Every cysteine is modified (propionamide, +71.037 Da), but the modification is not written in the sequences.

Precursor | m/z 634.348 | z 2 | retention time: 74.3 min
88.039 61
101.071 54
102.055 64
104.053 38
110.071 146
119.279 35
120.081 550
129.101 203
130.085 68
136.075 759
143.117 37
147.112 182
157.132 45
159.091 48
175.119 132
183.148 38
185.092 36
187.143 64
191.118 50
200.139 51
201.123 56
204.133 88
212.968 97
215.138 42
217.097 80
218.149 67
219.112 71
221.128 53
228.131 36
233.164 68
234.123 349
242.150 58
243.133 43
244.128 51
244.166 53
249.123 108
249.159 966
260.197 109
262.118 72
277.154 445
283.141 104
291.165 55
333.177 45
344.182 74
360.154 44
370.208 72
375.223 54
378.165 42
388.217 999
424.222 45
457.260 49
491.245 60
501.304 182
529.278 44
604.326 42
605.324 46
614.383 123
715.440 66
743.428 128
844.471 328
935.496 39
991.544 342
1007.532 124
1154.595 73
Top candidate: IYFTQ[Deamidated]LLPSGK
Confidence in the match: 0.99
Modified residues: deamidation on Q5 | Elemental formula: C61H94N12O17 | Calculated mass: 1266.6860 Da | Matched intensity: 70% | Backbone bonds with an ion: 10 of 10 | Source protein: Low-density lipoprotein receptor-related protein 2 (LRP2, F1N6H1) | Organism: Bos taurus | Precursor neutral mass: 1266.681 Da
Assignments:
mz,ion
147.112,y1
204.133,y2
291.165,y3
388.217,y4
501.304,y5
614.383,y6
743.428,y7
844.471,y8
991.544,y9
1154.595,y10
277.154,b2
424.222,b3
129.101,y1-H2O
130.085,y1-NH3
370.208,y4-H2O
242.150,y5-H2O++
249.159,a2
185.092,int PS
215.138,int Q[Deamidated]L-CO
221.128,int FT-CO
243.133,int Q[Deamidated]L
249.123,int FT
344.182,int TQ[Deamidated]L
360.154,int FTQ[Deamidated]-H2O
378.165,int FTQ[Deamidated]
491.245,int FTQ[Deamidated]L
120.081,Imm-F
136.075,Imm-Y

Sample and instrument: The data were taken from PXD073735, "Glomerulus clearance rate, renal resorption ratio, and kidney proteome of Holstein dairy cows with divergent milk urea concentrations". Sample: Bos taurus. Sample conditions: strain: German Holstein; material: kidney cortex and medulla; medium: total mixed ration, 15% crude protein. Proteins were digested with trypsin. Spectra were acquired on Q Exactive HF.